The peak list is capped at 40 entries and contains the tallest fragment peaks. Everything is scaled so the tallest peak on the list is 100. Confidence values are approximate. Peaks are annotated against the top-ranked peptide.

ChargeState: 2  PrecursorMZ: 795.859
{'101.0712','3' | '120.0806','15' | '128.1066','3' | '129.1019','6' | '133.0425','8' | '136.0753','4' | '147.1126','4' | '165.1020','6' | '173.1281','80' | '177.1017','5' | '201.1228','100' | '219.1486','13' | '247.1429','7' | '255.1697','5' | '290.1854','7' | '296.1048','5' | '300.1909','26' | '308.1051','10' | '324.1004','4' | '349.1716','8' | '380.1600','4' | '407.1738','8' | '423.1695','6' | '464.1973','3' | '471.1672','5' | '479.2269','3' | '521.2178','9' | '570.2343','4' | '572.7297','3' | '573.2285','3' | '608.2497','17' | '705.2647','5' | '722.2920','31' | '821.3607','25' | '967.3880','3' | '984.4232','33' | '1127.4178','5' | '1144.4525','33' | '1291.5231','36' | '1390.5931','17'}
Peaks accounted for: 120.0806 = imm F; 129.1019 = y1-H2O; 133.0425 = imm C(cam); 136.0753 = imm Y; 147.1126 = y1; 173.1281 = a2; 201.1228 = b2; 219.1486 = int(VF-CO); 247.1429 = int(VF); 296.1048 = int(C(cam)Y-CO); 300.1909 = b3; 308.1051 = int(FC(cam)); 324.1004 = int(C(cam)Y); 349.1716 = y3; 407.1738 = int(VFC(cam)); 423.1695 = int(C(cam)YV); 464.1973 = y4; 471.1672 = int(FC(cam)Y); 521.2178 = y5; 570.2343 = int(VFC(cam)Y); 572.7297 = y10^2+; 573.2285 = y10^2+ isotope; 608.2497 = y6; 705.2647 = y7-NH3; 722.2920 = y7; 821.3607 = y8; 967.3880 = y9-NH3; 984.4232 = y9; 1127.4178 = y10-NH3; 1144.4525 = y10; 1291.5231 = y11; 1390.5931 = y12
Possible sequences:
1) TVVFC(cam)YVNSGDSDK 99%
Molecular formula: C68H103N17O25S; Calculated monoisotopic mass: 1589.7032 Da; Cleavages seen: 11 of 13; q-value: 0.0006; Protein's organism: Dictyostelium discoideum; Order taken from the database: T1-V2, S12-D13

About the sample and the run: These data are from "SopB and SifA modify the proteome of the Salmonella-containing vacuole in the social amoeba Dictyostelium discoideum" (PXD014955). The study's record names Dictyostelium discoideum and Salmonella enterica subsp. enterica serovar Typhimurium str. 14028S. Sample conditions: fraction: gel slice 1. Digestion of the proteins employed trypsin. Fragmentation was carried out by HCD, with Q Exactive as the instrument.